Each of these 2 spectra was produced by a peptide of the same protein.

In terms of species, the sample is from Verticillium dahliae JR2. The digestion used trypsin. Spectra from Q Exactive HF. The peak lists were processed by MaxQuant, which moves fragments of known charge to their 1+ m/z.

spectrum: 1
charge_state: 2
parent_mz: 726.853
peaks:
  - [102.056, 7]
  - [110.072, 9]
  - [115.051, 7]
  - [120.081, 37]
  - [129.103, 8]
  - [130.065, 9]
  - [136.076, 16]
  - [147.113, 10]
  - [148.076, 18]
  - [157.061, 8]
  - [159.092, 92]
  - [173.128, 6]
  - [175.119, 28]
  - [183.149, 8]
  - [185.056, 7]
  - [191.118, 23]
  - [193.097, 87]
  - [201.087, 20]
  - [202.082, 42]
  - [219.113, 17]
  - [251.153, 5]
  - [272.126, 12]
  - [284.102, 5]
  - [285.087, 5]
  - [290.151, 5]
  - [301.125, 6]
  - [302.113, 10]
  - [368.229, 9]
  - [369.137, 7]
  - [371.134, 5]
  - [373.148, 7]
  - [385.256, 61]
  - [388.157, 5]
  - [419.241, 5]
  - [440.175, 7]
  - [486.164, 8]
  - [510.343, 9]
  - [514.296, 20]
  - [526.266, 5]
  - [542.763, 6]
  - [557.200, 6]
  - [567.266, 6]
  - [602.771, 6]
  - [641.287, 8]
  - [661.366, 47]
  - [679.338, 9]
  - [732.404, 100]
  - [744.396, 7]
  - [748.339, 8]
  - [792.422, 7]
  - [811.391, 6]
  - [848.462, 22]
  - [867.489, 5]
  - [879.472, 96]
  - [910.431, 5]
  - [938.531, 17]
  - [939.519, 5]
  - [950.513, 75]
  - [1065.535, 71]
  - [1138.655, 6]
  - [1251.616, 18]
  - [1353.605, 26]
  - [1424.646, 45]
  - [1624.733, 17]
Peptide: SNWDAFAFEPIR (high)
Annotation:
y6 732.404
y7 879.472
W immonium 159.092
y8 950.513
y9 1065.535
y3 385.256
y5 661.366
b2 202.082
F immonium 120.081
y1 175.119
internal AF-CO 191.118
y4 514.296
y10 1251.616
internal AF 219.113
internal WD 302.113
y3-NH3 368.229
b4-NH3 486.164
E immonium 102.056
b2-NH3 185.056
internal WDA 373.148
b5-NH3 557.200
b3 388.157
internal AFA 290.151
b3-NH3 371.134

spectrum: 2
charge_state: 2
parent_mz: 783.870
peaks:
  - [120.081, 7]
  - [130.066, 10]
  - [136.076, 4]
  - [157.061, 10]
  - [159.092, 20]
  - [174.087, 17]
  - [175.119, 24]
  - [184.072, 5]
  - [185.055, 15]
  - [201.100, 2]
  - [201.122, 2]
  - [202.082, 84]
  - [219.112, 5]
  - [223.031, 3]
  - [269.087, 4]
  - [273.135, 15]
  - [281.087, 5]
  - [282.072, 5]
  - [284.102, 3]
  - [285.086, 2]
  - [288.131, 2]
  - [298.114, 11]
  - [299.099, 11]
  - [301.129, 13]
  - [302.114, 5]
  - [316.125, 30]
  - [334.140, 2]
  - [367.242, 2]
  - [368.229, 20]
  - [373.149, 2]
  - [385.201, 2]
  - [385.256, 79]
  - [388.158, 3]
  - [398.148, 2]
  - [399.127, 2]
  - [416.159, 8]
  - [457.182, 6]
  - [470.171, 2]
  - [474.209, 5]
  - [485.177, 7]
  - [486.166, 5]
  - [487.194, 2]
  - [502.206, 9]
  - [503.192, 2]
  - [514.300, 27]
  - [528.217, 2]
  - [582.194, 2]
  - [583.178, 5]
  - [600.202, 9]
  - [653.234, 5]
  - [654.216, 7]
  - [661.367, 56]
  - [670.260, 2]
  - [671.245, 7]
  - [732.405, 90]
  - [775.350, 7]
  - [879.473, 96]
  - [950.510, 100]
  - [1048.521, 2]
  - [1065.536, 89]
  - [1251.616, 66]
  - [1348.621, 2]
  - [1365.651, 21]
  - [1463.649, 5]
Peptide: NSNWDAFAFEPIR (very high)
Annotation:
y8 950.510
y7 879.473
y6 732.405
y9 1065.536
b2 202.082
y3 385.256
y10 1251.616
y5 661.367
b3 316.125
y4 514.300
y1 175.119
y11 1365.651
y3-NH3 368.229
W immonium 159.092
a2 174.087
b2-NH3 185.055
internal NW-CO 273.135
internal NW 301.129
b3-NH3 299.099
b3-H2O 298.114
b4 502.206
b5-NH3 600.202
internal NWD 416.159
parent-NH3²⁺ 775.350
b4-NH3 485.177
F immonium 120.081
b6-NH3 671.245
internal WD 302.114
a4 474.209
internal AF 219.112
b2-H2O 184.072
internal WDA 373.149
b6-H2O 670.260
y11-NH3 1348.621
y3-H2O 367.242
internal SNWD 503.192
a3 288.131
internal NWDA 487.194
internal DAF 334.140

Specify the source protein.
Thiamine thiazole synthase (thi4, U6EAH4).

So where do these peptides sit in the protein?
NSNWDAFAFEPIR (36-48), SNWDAFAFEPIR (37-48).

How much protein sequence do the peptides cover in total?
Sequence coverage is 4% (13 of 336 residues).